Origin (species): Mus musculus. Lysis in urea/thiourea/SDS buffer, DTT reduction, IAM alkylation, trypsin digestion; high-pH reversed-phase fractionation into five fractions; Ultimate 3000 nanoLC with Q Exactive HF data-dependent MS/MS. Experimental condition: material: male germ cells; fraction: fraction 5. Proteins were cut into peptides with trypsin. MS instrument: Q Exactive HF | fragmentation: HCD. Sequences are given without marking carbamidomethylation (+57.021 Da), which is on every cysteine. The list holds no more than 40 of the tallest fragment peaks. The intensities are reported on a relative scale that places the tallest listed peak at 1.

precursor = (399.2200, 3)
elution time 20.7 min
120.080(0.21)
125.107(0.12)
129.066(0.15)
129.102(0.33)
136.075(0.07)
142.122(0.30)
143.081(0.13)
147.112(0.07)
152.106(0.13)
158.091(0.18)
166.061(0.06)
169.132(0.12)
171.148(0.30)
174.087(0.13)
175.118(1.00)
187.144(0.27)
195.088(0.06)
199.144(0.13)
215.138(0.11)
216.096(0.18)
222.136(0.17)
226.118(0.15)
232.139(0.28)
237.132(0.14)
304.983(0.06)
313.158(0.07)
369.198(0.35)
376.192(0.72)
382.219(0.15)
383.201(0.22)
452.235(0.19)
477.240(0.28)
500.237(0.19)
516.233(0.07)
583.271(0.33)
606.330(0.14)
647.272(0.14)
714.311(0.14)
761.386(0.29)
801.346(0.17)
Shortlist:
1) VVVHGNLTGGSR 0.99
Share of listed intensity explained: 39% | Bonds covered: 6 of 11 | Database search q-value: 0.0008 | Protein's organism: Mus musculus | Measured neutral mass: 1194.638 Da | Order not shown by the fragments: V3-H4, G5-N6, G9-S11
Fragment matches:
175.118  y1
376.192  y4
477.240  y5
761.386  y8
199.144  b2
606.330  b6
158.091  y1-NH3
171.148  a2
216.096  int TGG